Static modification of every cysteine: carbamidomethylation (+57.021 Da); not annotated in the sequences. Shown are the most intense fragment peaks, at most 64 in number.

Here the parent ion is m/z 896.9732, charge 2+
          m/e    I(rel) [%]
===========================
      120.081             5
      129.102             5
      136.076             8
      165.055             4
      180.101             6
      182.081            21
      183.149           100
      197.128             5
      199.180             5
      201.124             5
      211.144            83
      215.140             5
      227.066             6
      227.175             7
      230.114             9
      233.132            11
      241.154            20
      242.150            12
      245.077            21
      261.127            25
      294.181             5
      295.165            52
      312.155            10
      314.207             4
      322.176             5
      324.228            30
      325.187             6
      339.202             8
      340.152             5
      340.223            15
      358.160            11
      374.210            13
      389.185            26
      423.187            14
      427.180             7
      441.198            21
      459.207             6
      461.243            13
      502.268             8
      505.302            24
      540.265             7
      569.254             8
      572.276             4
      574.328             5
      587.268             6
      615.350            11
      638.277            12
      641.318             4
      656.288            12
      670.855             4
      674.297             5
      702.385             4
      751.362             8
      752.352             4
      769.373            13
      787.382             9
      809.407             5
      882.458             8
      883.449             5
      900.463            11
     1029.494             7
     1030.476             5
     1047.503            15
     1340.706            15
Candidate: EDLTQSLIM(ox)IQPILY
Reliability: 0.99
Mods: oxidation on M9
Share of listed intensity explained: 46%
Backbone bonds with an ion: 11 of 14
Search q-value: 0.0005
Precursor neutral mass: 1791.932 Da
Residues whose order the peaks leave open: E1-D2, I10-Q11, P12-I13
Peak identities: 136.076 -> imm. Y, 182.081 -> y1, 227.066 -> b2-18, 245.077 -> b2, 295.165 -> y2, 314.207 -> int(SLI), 324.228 -> int(PIL), 339.202 -> int(IQP), 340.152 -> b3-18, 358.160 -> b3, 374.210 -> int(LIM(ox)), 389.185 -> int(M(ox)IQ), 441.198 -> b4-18, 459.207 -> b4, 461.243 -> int(SLIM(ox)), 502.268 -> int(IM(ox)IQ), 505.302 -> y4, 569.254 -> b5-18, 587.268 -> b5, 656.288 -> b6-18, 674.297 -> b6, 769.373 -> b7-18, 787.382 -> b7, 882.458 -> b8-18, 883.449 -> b8-17, 900.463 -> b8, 1029.494 -> b9-18, 1030.476 -> b9-17, 1047.503 -> b9

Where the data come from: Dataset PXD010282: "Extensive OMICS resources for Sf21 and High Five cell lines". The study's record names Spodoptera frugiperda and Trichoplusia ni. Experimental condition: strain: Sf21; material: cells; extract: tryptic peptides, high pH reversed-phase prefractionated; method: MaxQuant Andromeda peak list, HCD FTMS. Proteins were digested with trypsin. Multiply charged fragments may be listed at their singly charged m/z, since the data were charge-deconvoluted.